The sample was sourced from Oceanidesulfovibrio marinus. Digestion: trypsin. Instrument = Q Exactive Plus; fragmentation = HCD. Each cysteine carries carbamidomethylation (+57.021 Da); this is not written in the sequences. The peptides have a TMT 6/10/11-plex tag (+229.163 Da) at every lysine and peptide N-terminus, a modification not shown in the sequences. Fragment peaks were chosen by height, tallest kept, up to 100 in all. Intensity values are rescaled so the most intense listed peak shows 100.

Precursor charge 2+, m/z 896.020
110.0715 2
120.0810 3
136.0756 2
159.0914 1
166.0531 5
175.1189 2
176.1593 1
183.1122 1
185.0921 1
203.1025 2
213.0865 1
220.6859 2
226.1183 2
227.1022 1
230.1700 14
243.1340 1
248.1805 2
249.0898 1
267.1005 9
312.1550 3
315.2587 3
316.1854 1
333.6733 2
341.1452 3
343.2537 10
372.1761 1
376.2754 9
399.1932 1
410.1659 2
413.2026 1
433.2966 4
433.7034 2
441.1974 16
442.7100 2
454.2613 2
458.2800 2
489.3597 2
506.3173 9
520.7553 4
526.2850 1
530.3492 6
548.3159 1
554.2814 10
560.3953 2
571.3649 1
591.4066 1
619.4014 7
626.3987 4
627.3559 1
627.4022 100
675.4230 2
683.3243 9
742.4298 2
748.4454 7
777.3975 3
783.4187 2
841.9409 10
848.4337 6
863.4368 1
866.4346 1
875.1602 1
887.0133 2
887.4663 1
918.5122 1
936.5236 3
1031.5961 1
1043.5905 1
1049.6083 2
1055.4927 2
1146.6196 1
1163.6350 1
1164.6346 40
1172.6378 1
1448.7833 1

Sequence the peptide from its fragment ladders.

With m/z 896.020 and charge 2+, the precursor has a neutral mass of 1790.025 Da.

y series, read from the C-terminus, beginning at water plus a proton (19.018):
y1 376.2754: +357.2576 = K(+229.16)
y2 433.2966: +57.0212 = G
y3 530.3492: +97.0526 = P
y4 627.4022: +97.0530 = P
y5 742.4298: +115.0276 = D
y ion 1043.5905: +301.1607 = a gap (residues unknown)
y ion 1172.6378: +129.0473 = E
y ion 1448.7833: +276.1455 = a gap (could be L/I + Y, in either order)
Remaining mass between the last y ion and MH+: 342.25 = L/I with the terminal +229.16

b ions read from the N-terminal end; the starting point is a proton (1.007):
b1 343.2537: +342.2464 = L/I with the terminal +229.16
b2 506.3173: +163.0636 = Y
b3 619.4014: +113.0841 = L/I
b4 748.4454: +129.0440 = E
b6 936.5236: +188.0782 = a gap (could be G + M, or S + T, in either order)
b7 1049.6083: +113.0847 = L/I
b8 1164.6346: +115.0263 = D

Combined: LYLE[188.0782]LDPPGK. These steps give only the mass of each gap. Mass does not tell L from I, so L stands for either.

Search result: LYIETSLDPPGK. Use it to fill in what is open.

The gap of 188.0782 is TS, calculated 188.080.
Peptide mass: 1790.023 Da (calculated).

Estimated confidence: 0.99
Annotated peaks: 136.0756 Imm-Y, 185.0921 DP-CO internal, 213.0865 DP internal, 230.1700 whole tag, 243.1340 IE internal, 315.2587 a_1, 343.2537 b_1, 376.2754 y_1, 413.2026 SLDP internal, 433.2966 y_2, 506.3173 b_2, 530.3492 y_3, 591.4066 a_3, 619.4014 b_3, 627.4022 y_4, 742.4298 y_5, 748.4454 b_4, 887.0133 p-H2O(2+), 918.5122 b_6-H2O, 936.5236 b_6, 1031.5961 b_7-H2O, 1043.5905 y_8, 1049.6083 b_7, 1146.6196 b_8-H2O, 1164.6346 b_8, 1172.6378 y_9, 1448.7833 y_11